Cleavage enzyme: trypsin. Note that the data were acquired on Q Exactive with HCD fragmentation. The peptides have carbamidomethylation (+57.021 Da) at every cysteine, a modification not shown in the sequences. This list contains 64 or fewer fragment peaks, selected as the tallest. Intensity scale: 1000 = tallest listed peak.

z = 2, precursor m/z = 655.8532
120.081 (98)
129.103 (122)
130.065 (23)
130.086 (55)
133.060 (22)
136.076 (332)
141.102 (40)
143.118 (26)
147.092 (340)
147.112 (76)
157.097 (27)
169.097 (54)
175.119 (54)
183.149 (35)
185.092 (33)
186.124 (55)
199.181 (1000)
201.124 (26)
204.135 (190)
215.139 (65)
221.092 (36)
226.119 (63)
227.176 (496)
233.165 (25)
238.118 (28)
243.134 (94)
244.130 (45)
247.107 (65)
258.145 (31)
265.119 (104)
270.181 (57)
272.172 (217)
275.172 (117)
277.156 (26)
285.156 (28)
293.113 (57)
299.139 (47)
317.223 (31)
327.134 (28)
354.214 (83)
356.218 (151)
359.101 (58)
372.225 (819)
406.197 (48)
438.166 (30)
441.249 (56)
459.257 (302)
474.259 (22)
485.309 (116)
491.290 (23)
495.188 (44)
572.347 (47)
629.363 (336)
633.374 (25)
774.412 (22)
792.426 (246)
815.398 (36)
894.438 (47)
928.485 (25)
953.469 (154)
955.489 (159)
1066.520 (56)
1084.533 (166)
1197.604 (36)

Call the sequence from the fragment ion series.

Precursor: m/z 655.8532; charge: 2+; neutral mass: 1309.692 Da.

Beginning at water plus a proton (19.018), read the y ions from the C-terminus:
y1 147.112: +128.094 = K
y2 204.135: +57.023 = G
y3 275.172: +71.037 = A
y4 372.225: +97.053 = P
y5 459.257: +87.032 = S
y6 572.347: +113.090 = L/I
y7 629.363: +57.016 = G
y8 792.426: +163.063 = Y
y9 955.489: +163.063 = Y
y10 1084.533: +129.044 = E
Between the last y ion and the whole peptide (MH+): 226.17 = a mass that would fit L/I + L/I

With a proton (1.007) as the starting point, the b ladder from the N-terminus reads:
b2 227.176: +226.169 = a mass that would fit L/I + L/I
b3 356.218: +129.042 = E

Result: [gap 226.169]EYYGLSPAGK, incomplete where a mass is shown. L stands for leucine or isoleucine, which have the same mass.

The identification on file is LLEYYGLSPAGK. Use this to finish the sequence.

Gap 226.169 -> LL (226.168)
The peptide's calculated mass is 1309.692 Da.

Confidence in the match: 99%
Annotated peaks:
mz,ion
147.112,y1
204.135,y2
275.172,y3
372.225,y4
459.257,y5
572.347,y6
629.363,y7
792.426,y8
955.489,y9
1084.533,y10
227.176,b2
356.218,b3
129.103,y1-H2O
130.086,y1-NH3
186.124,y2-H2O
258.145,y3-NH3
354.214,y4-H2O
441.249,y5-H2O
774.412,y8-H2O
1066.520,y10-H2O
199.181,a2
141.102,PA-CO internal
157.097,SP-CO internal
169.097,PA internal
185.092,SP internal
201.124,LS internal
215.139,LE-CO internal
221.092,YG internal
226.119,PAG internal
243.134,LE internal
265.119,EY-CO internal
293.113,EY internal
299.139,YY-CO internal
327.134,YY internal
406.197,LEY internal
136.076,imm(Y)